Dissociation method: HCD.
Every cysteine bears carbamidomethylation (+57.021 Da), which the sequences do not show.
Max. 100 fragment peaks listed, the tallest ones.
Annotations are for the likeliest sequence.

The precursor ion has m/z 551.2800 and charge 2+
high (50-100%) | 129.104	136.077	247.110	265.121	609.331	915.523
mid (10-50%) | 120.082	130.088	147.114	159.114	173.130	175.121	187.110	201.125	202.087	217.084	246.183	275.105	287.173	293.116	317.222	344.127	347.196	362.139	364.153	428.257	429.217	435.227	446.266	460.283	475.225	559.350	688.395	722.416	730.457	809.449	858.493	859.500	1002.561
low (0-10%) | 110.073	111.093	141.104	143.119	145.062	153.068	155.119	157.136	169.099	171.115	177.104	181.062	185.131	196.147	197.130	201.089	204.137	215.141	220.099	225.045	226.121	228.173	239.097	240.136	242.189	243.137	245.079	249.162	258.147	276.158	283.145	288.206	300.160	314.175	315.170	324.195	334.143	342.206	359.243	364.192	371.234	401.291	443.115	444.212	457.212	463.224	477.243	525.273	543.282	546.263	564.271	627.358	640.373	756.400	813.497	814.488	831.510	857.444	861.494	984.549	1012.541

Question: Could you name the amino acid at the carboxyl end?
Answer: The residue is lysine (K).

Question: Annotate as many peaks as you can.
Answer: y1 +K 147.114 | y2 +V 246.183 | y3 +A 317.222 | y4 +E 446.266 | y5 +Y 609.331 | y6 +L 722.416 | y7 +S 809.449 | b2 +EY 293.116 | y1-H2O 129.104 | y1-NH3 130.088 | y2-H2O 228.173 | y4-H2O 428.257 | b2-H2O 275.105 | b3-H2O 362.139 | b4-H2O 475.225 | a2 265.121 | int. EAV 300.160 | int. YEA 364.153 | int. YSL 364.192 | int. YEAV 463.224 | int. LYEA 477.243 | immonium Y 136.077

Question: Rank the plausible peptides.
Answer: EYSLYEAVK (0.99)

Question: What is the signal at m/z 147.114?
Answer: You are looking at y1 at m/z 147.114, which corresponds to the last residue (K), charge 1+.

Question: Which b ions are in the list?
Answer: b2.